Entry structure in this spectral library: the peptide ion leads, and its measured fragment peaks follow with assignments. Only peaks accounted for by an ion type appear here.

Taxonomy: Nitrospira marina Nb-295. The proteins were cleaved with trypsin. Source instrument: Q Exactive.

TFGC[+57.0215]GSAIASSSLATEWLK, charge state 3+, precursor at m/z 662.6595
[159.091, 40] <imm(W)>,[173.093, 9] <int AT>,[173.127, 21] <int SL-CO>,[201.122, 12] <int SL>,[221.128, 100] <a2>,
[249.123, 16] <b2>,[260.196, 11] <y2>,[329.182, 13] <int GSAI>,[446.274, 18] <y3>,[676.365, 51] <y5>,
[681.270, 14] <b7>,[747.401, 65] <y6>,[794.345, 16] <b8>,[947.510, 19] <y8>,[1121.565, 30] <y10>
Match probability: 99%

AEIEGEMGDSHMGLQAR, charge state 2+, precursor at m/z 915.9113
[173.091, 20] <a2>,[175.118, 10] <y1>,[201.086, 100] <b2>,[215.138, 7] <int EI-CO>,[243.133, 21] <int EI>,
[246.156, 10] <y2>,[314.170, 21] <b3>,[316.112, 7] <int EGE>,[374.214, 22] <y3>,[443.209, 8] <b4>,
[544.321, 50] <y5>,[629.280, 9] <b6>,[675.363, 42] <y6>,[694.801, 11] <y13++>,[750.312, 8] <y14-H2O++>,
[750.815, 10] <y14-NH3++>,[759.322, 10] <y14++>,[812.416, 25] <y7>,[815.861, 10] <y15++>,[899.449, 67] <y8>,
[907.397, 22] <parent-NH3++>,[1014.478, 12] <y9>,[1071.496, 80] <y10>,[1202.538, 62] <y11>,[1331.575, 12] <y12>,
[1388.587, 61] <y13>,[1517.664, 37] <y14>
Match probability: 99%

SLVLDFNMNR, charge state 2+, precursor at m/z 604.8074
[173.127, 100] <a2>,[175.118, 26] <y1>,[185.164, 17] <int LV-CO>,[201.122, 93] <b2>,[213.159, 4] <int LV>,
[234.122, 6] <int FN-CO>,[262.117, 4] <int FN>,[272.133, 4] <y2-NH3>,[300.191, 18] <b3>,[420.200, 5] <y3>,
[534.242, 12] <y4>,[681.311, 56] <y5>,[796.336, 58] <y6>,[909.418, 67] <y7>,[1008.489, 28] <y8>
Match probability: 99%

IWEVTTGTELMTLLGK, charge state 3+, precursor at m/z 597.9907
[159.090, 29] <imm(W)>,[204.132, 100] <y2>,[215.138, 19] <int TL>,[272.173, 65] <a2>,[300.168, 37] <b2>,
[316.126, 38] <int WE>,[317.215, 40] <y3>,[429.210, 30] <b3>,[430.299, 23] <y4>,[531.346, 73] <y5>,
[662.385, 93] <y6>,[775.465, 73] <y7>
Match probability: 99%

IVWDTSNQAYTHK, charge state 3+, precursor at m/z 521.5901
[159.091, 70] <imm(W)>,[185.164, 100] <a2>,[189.086, 8] <int TS>,[213.158, 23] <b2>,[239.112, 11] <int TH>,
[266.160, 12] <y2-H2O>,[284.170, 23] <y2>,[302.112, 23] <int WD>,[314.144, 6] <int NQA>,[385.217, 21] <y3>,
[403.159, 8] <int WDT>,[548.279, 21] <y4>,[619.314, 21] <y5>,[667.291, 9] <y11-NH3++>,[730.350, 8] <y6-NH3>,
[861.419, 12] <y7>,[948.444, 17] <y8>,[1049.497, 22] <y9>,[1146.508, 6] <y10-H2O>,[1147.509, 7] <y10-H2O iso1>,
[1164.519, 25] <y10>
Match probability: 99%

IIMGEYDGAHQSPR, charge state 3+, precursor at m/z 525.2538
[159.076, 7] <int GE-CO>,[175.119, 21] <y1>,[187.070, 13] <int GE>,[189.069, 22] <int MG>,[199.180, 100] <a2>,
[227.175, 30] <b2>,[272.171, 18] <y2>,[312.665, 8] <y5++>,[318.111, 27] <int MGE>,[359.203, 25] <y3>,
[376.693, 8] <y7++>,[487.262, 32] <y4>,[515.738, 11] <y9++>,[608.772, 9] <y11++>,[609.273, 11] <y11++ iso1>,
[624.319, 41] <y5>,[674.293, 9] <y12++>,[695.354, 8] <y6>,[752.379, 50] <y7>,[867.405, 39] <y8>,
[1030.464, 21] <y9>,[1216.535, 13] <y11>
Match probability: 99%